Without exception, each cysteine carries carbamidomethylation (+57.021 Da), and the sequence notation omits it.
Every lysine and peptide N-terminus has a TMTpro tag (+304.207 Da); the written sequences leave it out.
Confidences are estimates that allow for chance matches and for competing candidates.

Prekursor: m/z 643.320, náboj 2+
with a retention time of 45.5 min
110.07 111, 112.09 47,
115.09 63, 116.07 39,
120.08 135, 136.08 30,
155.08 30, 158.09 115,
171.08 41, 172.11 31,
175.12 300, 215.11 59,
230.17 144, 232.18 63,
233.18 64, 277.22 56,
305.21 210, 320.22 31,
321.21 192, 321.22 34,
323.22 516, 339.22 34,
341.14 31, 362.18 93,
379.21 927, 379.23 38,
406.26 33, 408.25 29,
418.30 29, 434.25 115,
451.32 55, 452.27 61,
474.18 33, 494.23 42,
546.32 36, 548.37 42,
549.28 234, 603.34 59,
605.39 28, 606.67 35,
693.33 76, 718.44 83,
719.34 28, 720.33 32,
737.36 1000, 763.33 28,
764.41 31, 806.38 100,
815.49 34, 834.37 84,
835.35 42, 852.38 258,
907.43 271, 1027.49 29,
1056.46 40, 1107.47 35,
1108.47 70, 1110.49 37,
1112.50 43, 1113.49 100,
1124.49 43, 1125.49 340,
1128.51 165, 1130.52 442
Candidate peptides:
1) Q(+0.98)DGSVDFGR (very high, 99%)
Elemental formula: C48[13C]7H85N13[15N]2O20; Explained intensity: 53%; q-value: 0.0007; Protein's organism: Homo sapiens; Precursor neutral mass: 1284.625 Da; Order taken from the database: G3-S4, F7-G8
Assignments: {"175.12": "y1", "379.21": "y3", "494.23": "y4", "737.36": "y7", "852.38": "y8", "434.25": "b1", "549.28": "b2", "693.33": "b4", "907.43": "b6", "158.09": "y1-NH3", "215.11": "y2-NH3", "362.18": "y3-NH3", "719.34": "y7-H2O", "720.33": "y7-NH3", "834.37": "y8-H2O", "835.35": "y8-NH3", "406.26": "a1", "112.09": "immonium R-NH3", "120.08": "immonium F", "305.21": "tag ion"}

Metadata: Biological source: Homo sapiens. The peptides result from digestion with trypsin. Acquisition: HCD on Orbitrap Exploris 480.